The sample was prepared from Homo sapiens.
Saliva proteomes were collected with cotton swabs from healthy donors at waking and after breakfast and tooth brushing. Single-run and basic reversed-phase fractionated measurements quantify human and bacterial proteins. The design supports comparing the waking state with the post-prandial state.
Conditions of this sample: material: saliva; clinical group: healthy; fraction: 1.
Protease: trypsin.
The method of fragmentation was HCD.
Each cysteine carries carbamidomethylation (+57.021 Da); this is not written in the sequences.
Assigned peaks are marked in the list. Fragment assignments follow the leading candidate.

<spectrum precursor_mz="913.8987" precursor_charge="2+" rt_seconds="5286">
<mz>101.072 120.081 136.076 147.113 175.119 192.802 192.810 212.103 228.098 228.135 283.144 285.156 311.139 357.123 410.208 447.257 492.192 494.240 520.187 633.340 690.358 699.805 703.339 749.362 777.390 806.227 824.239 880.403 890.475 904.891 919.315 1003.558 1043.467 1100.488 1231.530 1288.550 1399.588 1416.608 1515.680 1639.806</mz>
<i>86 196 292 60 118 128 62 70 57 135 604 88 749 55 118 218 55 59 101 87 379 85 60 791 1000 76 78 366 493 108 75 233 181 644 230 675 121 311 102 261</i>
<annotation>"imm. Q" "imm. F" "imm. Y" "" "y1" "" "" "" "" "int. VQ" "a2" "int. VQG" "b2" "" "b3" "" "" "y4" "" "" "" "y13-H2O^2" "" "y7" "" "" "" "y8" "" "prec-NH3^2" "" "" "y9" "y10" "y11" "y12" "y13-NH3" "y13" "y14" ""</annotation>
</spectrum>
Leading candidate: YFVQGMGYMPSASMTR with an M+1 precursor
Chance of being right: 85%
Modifications: none
Elemental formula: C80H120N20O23S3
Calculated monoisotopic mass: 1824.7997 Da
Stretches of unproven order: Y1-F2, P10-A12, S13-T15